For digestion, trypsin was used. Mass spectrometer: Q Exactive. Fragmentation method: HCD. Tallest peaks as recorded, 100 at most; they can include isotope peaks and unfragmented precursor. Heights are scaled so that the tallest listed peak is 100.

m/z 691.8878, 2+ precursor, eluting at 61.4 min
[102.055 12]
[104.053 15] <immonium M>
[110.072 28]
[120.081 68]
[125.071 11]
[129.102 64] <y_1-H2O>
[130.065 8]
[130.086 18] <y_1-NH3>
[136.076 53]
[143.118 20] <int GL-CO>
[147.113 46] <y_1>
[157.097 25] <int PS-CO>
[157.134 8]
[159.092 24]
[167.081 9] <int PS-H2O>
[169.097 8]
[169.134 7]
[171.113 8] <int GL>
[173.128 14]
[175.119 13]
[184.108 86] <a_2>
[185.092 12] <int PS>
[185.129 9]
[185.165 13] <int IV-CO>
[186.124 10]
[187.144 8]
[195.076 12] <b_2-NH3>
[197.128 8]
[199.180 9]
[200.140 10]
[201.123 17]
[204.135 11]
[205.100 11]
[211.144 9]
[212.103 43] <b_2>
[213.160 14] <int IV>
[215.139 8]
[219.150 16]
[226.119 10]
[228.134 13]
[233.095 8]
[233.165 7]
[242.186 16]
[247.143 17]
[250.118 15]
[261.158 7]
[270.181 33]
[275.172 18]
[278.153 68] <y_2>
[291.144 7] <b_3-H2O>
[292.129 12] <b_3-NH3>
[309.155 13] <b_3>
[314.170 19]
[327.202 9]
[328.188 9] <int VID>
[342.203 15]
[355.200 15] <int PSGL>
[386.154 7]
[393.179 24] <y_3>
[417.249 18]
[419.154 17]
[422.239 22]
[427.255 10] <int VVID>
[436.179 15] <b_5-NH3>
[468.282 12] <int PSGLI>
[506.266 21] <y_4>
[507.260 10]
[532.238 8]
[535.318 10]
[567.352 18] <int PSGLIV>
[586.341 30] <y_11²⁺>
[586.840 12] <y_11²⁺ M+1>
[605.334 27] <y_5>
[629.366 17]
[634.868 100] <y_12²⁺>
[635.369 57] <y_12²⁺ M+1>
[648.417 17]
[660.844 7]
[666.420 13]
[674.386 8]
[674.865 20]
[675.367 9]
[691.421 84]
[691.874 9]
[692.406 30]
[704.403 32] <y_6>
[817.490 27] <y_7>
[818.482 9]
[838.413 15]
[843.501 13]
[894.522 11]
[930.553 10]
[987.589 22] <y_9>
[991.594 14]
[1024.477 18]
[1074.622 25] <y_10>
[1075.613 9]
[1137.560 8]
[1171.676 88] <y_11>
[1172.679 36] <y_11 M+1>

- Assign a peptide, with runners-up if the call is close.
  NPPSGLIVVIDMK - 99%

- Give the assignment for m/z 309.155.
  The peak at m/z 309.155 belongs to b_3, i.e. the first 3 residues (NPP), charge 1+.

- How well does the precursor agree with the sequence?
  m/z (calc) = 691.8892; error = -2.1 ppm.

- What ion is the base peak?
  The identity of the m/z 634.868 peak is y_12²⁺: the last 12 residues (PPSGLIVVIDMK), charge 2+.

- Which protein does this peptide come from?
  CRAL-TRIO domain-containing protein (PSYICH_LOCUS12282, A0A9P0GFM9), residues 151 to 163.